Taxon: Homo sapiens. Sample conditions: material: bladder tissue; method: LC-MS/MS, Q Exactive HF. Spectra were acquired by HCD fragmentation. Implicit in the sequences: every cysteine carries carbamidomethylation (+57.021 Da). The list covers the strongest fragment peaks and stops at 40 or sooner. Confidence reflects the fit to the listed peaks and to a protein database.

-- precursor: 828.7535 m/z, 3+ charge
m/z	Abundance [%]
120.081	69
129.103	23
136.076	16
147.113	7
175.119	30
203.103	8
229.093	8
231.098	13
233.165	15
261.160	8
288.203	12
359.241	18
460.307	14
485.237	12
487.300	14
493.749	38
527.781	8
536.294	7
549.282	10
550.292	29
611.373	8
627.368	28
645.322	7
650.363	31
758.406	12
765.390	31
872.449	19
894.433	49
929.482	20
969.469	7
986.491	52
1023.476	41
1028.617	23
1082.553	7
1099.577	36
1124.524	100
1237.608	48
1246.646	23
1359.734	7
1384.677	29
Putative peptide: KSVNESLNNLFITEEDYQALR selected as M+1
Est. probability: 90%
Other contenders: none
Explained intensity: 84%
Source protein: Clathrin heavy chain 1 (CLTC, Q00610)
Residues: 1461-1481
Species: Homo sapiens
Neutral mass: 2483.239 Da (M+1 peak)
Stretches of unproven order: K1-S6
Peak assignments:
| m/z | ion |
|---|---|
| 120.081 | immonium F |
| 136.076 | immonium Y |
| 175.119 | y(1) |
| 203.103 | internal TE-CO |
| 229.093 | internal NN |
| 231.098 | internal TE |
| 233.165 | internal LF-CO |
| 261.160 | internal LF |
| 288.203 | y(2) |
| 359.241 | y(3) |
| 485.237 | b(9)-NH3 2+ |
| 487.300 | y(4) |
| 493.749 | b(9) 2+ |
| 550.292 | b(10) 2+ |
| 645.322 | b(6) |
| 650.363 | y(5) |
| 758.406 | b(7) |
| 765.390 | y(6) |
| 872.449 | b(8) |
| 894.433 | y(7) |
| 969.469 | b(9)-NH3 |
| 986.491 | b(9) |
| 1023.476 | y(8) |
| 1082.553 | b(10)-NH3 |
| 1099.577 | b(10) |
| 1124.524 | y(9) |
| 1237.608 | y(10) |
| 1246.646 | b(11) |
| 1359.734 | b(12) |
| 1384.677 | y(11) |